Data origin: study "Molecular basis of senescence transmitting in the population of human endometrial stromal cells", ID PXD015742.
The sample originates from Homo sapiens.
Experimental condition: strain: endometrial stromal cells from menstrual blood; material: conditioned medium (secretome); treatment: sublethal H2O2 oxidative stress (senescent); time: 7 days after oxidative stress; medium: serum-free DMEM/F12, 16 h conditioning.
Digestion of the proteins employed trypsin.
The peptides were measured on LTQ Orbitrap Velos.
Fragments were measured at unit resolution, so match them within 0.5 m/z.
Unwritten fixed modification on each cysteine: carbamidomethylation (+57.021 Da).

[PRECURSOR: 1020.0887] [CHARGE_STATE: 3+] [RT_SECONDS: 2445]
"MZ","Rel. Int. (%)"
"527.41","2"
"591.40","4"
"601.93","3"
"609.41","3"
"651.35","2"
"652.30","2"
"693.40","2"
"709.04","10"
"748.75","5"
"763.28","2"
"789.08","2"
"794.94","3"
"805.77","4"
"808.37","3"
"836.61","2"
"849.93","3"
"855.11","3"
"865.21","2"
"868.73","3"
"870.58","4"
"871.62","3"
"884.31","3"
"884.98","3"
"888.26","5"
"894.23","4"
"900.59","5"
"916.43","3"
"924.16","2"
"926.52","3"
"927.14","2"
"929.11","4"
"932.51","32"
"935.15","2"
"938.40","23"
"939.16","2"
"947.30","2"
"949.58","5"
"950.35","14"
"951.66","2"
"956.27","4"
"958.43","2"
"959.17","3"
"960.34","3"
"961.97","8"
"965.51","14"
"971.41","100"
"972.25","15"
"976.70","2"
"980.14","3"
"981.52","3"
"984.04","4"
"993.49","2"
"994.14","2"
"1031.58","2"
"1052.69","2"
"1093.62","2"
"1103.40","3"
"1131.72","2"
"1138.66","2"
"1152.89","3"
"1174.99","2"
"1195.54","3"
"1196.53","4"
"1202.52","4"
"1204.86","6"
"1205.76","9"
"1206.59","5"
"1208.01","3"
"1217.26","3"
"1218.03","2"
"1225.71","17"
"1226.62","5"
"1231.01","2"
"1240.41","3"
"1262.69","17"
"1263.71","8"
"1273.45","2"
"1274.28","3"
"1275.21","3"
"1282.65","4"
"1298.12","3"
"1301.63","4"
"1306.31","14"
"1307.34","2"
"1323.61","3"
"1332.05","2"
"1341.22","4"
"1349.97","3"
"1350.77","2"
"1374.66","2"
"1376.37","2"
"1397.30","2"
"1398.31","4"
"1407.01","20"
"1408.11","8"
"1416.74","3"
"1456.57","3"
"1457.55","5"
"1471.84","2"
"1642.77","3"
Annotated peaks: 1195.54 [y10] | 1323.61 [y11 +Q] | 1642.77 [y14 +GDF] | 1225.71 [y21++] | 609.41 [b5] | 763.28 [b7 +PG] | 1202.52 [b10 +M[Oxidation]EY] | 1301.63 [b11 +V] | 1416.74 [b12 +D] | 709.04 [b12++] | 794.94 [b14++ +GD] | 932.51 [b16++ +FQ] | 1262.69 [b21++] | 1306.31 [b22++ +S] | 1407.01 [b24++ +SN] | 938.40 [b24+++] | 971.41 [b25+++ +V]
Potential peptides: {"YGM[Oxidation]KLPGM[Oxidation]EYVDGDFQCHTFDSSNVE": "99%"}
Modifications: oxidation on M3 and oxidation on M8
Molecular formula: C131H188N32O47S3
Mass error: -0.8 ppm
Bond coverage: 12 of 25